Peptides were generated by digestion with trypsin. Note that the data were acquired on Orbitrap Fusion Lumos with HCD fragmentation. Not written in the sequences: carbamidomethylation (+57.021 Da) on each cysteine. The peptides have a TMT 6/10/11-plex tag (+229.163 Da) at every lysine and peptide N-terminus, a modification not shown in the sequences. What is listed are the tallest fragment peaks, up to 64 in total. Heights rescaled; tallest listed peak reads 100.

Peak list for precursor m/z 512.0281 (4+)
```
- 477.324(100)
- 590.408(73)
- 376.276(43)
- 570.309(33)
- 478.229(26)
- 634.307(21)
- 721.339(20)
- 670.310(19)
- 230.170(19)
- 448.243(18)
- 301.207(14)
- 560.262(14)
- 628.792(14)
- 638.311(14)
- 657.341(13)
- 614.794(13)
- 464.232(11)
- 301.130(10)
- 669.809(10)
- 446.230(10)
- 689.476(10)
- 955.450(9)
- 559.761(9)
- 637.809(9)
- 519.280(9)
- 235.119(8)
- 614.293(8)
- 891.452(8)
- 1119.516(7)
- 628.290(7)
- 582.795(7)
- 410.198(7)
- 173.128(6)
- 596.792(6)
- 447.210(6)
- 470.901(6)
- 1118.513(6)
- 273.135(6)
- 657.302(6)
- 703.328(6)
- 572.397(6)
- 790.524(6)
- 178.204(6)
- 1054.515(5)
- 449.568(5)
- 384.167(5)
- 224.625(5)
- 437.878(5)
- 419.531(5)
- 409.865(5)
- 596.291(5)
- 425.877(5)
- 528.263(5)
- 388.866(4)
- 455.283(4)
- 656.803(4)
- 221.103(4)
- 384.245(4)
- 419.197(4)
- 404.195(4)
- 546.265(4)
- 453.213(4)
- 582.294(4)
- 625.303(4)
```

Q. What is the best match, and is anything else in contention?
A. AM[Oxidation]ADSPHYHTVLTK
Match probability: 99%

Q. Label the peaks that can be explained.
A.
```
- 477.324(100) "y2"
- 590.408(73) "y3"
- 376.276(43) "y1"
- 570.309(33) "b4-CH4SO"
- 478.229(26) "b7²⁺"
- 634.307(21) "b4"
- 721.339(20) "b5"
- 670.310(19) "?"
- 230.170(19) "tag ion"
- 448.243(18) "b2"
- 301.207(14) "b1"
- 560.262(14) "?"
- 628.792(14) "?"
- 638.311(14) "?"
- 657.341(13) "b5-CH4SO"
- 614.794(13) "?"
- 464.232(11) "?"
- 301.130(10) "internal HY"
- 669.809(10) "b10-H2O²⁺"
- 446.230(10) "?"
- 689.476(10) "y4"
- 955.450(9) "b7"
- 559.761(9) "b8²⁺"
- 637.809(9) "?"
- 519.280(9) "b3"
- 235.119(8) "internal PH"
- 614.293(8) "?"
- 891.452(8) "b7-CH4SO"
- 1119.516(7) "b8 M+1"
- 628.290(7) "b9²⁺"
- 582.795(7) "?"
- 410.198(7) "?"
- 173.128(6) "?"
- 596.792(6) "?"
- 447.210(6) "?"
- 470.901(6) "?"
- 1118.513(6) "b8"
- 273.135(6) "internal HY-CO"
- 657.302(6) "?"
- 703.328(6) "b5-H2O"
- 572.397(6) "y3-H2O"
- 790.524(6) "y5"
- 178.204(6) "?"
- 1054.515(5) "b8-CH4SO"
- 449.568(5) "?"
- 384.167(5) "?"
- 224.625(5) "?"
- 437.878(5) "?"
- 419.531(5) "b9³⁺ M+1"
- 409.865(5) "?"
- 596.291(5) "?"
- 425.877(5) "?"
- 528.263(5) "?"
- 388.866(4) "?"
- 455.283(4) "b3-CH4SO"
- 656.803(4) "?"
- 221.103(4) "?"
- 384.245(4) "b2-CH4SO"
- 419.197(4) "b9³⁺"
- 404.195(4) "?"
- 546.265(4) "?"
- 453.213(4) "?"
- 582.294(4) "?"
- 625.303(4) "?"
```

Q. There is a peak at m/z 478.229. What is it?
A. The m/z 478.229 peak is b7²⁺, meaning the first 7 residues (AMADSPH), charge 2+.

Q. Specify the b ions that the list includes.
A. b1, b2, b3, b4, b5, b7, b8 and b9.

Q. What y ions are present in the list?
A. y1, y2, y3, y4 and y5.

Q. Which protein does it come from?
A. Cystathionine beta-synthase (Cbs, Q91WT9), residues 56 to 69.